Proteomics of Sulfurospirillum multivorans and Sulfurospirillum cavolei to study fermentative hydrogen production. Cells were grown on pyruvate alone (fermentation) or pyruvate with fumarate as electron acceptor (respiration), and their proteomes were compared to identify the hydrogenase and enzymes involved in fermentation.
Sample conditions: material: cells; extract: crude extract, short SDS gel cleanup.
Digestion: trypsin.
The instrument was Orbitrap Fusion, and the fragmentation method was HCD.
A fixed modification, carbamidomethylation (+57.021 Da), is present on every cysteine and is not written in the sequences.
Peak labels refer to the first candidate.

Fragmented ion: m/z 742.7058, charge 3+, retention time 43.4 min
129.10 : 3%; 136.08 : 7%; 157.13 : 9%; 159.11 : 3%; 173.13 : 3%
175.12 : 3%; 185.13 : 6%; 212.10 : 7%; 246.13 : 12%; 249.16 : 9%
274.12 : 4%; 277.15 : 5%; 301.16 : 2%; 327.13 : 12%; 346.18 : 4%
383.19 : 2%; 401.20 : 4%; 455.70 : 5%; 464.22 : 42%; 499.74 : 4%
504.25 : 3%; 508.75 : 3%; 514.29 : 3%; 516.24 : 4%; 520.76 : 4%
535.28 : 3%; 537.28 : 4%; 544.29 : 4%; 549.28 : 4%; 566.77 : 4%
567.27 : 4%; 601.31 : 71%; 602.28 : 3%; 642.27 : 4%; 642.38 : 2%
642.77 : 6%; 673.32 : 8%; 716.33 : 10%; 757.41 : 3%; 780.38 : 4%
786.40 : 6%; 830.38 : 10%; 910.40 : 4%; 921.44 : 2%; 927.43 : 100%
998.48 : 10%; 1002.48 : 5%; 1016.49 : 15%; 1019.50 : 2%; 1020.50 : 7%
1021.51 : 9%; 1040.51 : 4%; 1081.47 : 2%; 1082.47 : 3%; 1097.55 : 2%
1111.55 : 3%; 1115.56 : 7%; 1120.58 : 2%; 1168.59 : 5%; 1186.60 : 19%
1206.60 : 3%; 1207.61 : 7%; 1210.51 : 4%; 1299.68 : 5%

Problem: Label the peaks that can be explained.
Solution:
mz,ion
175.12,y1 +R
504.25,y5
601.31,y6 +P
301.16,y6 2+
716.33,y7 +D
830.38,y8 +N
927.43,y9 +P
464.22,y9 2+
1040.51,y10 +I
520.76,y10 2+
1111.55,y11 +A
185.13,b2 +AL
401.20,b4 +SE
514.29,b5 +L
642.38,b6 +K
757.41,b7 +D
1016.49,b10 +GDS
508.75,b10 2+
1115.56,b11 +V
1186.60,b12 +A
1299.68,b13 +I
910.40,y9-NH3
455.70,y9-NH3 2+
383.19,b4-H2O
998.48,b10-H2O
499.74,b10-H2O 2+
1097.55,b11-H2O
549.28,b11-H2O 2+
1168.59,b12-H2O
157.13,a2
212.10,internal-PN
327.13,internal-PND

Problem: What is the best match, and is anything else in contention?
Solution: ALSELKDGDSVAIPNDPSNAGR
Reliability: 0.99

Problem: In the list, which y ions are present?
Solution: y1, y5, y6, y7, y8, y9, y10 and y11.

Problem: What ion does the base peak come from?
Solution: m/z 927.43 is assigned as y9, that is, the last 9 residues (PNDPSNAGR), charge 1+.

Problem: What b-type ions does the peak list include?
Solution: b2, b4, b5, b6, b7, b10, b11, b12 and b13.